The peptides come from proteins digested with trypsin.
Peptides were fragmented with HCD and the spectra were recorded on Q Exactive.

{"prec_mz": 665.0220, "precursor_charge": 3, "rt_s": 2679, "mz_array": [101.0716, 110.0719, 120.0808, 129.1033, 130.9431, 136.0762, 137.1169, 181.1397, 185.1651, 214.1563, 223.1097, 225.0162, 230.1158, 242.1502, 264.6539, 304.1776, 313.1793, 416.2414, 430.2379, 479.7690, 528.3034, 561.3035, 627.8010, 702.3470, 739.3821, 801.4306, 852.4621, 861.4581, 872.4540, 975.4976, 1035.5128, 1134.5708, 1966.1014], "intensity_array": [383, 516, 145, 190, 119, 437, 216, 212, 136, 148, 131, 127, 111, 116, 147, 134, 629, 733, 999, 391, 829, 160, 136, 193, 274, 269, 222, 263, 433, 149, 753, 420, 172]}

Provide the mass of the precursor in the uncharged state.
Take the m/z, subtract 1.00728, multiply what remains by 3, and you get 1992.044 Da.

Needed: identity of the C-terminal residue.
Arginine (R)

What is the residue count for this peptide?
Length: 17 residues.

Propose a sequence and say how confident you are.
R[+6.0201]HEVPPHVYAVTEGAYR[+6.0201] 0.99

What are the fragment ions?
[(181.1397, "y1"), (702.3470, "y6"), (801.4306, "y7"), (872.4540, "y8"), (1035.5128, "y9"), (1134.5708, "y10"), (528.3034, "b4"), (264.6539, "b4++"), (313.1793, "b5++"), (430.2379, "b7++"), (479.7690, "b8++"), (561.3035, "b9++"), (304.1776, "b5-H2O++"), (110.0719, "imm. H"), (136.0762, "imm. Y")]

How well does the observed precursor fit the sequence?
Since the calculated m/z is 665.0196, the error works out to +3.7 ppm.

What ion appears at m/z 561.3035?
At m/z 561.3035 the ion is b9++, which denotes the first 9 residues (RHEVPPHVY), charge 2+.